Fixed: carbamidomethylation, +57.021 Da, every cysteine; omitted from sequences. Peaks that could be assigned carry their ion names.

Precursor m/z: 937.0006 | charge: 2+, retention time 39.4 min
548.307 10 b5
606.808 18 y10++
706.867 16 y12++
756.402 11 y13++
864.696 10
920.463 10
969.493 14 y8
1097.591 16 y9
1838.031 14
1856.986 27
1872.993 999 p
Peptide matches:
#1 FLTVSLDKHAISWAER (confidence 0.90)
Mods: none | Formula: C86H133N23O24 | Calculated mass: 1871.9894 Da | Backbone bonds with an ion: 6 of 15 | From protein: Small ribosomal subunit protein bS6 (rpsF, A5FE77) | Organism: Flavobacterium johnsoniae | Neutral mass: 1871.987 Da | Residues the ladder does not order: F1-T3, H9-R16

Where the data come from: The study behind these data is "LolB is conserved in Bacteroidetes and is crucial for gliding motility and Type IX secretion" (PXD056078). In terms of species, the sample is from Flavobacterium johnsoniae. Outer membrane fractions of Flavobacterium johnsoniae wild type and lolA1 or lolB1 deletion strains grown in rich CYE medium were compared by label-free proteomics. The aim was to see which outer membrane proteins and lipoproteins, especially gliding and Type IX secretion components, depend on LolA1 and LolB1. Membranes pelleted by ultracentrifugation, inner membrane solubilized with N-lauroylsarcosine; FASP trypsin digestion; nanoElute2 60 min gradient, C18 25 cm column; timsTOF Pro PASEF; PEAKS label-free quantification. The proteins were cleaved with trypsin. Acquired on timsTOF Pro.